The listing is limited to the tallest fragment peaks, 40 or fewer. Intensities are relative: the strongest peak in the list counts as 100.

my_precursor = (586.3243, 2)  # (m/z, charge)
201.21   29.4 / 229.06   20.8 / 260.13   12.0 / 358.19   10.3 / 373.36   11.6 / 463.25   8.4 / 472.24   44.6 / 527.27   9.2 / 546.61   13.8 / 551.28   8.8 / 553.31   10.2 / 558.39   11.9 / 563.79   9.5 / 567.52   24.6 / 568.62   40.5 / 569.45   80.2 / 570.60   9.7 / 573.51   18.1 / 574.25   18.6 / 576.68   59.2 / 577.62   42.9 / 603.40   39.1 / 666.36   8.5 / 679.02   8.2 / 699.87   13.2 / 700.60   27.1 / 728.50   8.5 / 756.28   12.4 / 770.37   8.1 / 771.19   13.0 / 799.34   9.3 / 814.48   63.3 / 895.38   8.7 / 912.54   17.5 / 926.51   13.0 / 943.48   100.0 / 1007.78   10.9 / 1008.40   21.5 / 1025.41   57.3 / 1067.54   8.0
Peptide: DIENMPVLIK 99%
Mods: none
Formula: C52H90N12O16S
Calculated mass: 1170.6318 Da
Matched intensity: 61%
Bond coverage: 7 of 9
Precursor neutral mass: 1170.634 Da
Order not shown by the fragments: D1-I2, P6-V7
Annotation:
260.13 y2 +IK
373.36 y3 +L
569.45 y5 +PV
700.60 y6 +M
814.48 y7 +N
943.48 y8 +E
229.06 b2 +DI
358.19 b3 +E
603.40 b5 +NM
799.34 b7 +PV
912.54 b8 +L
1025.41 b9 +I
926.51 y8-NH3
895.38 b8-NH3
1008.40 b9-NH3
201.21 a2
472.24 b4 or y4
570.60 y5 13C

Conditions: The sample is from Magallana gigas. Sample details: material: gill mitochondria. For digestion, trypsin was used. The fragmentation method was CID. The fragment scans are low resolution (about ±0.5 m/z).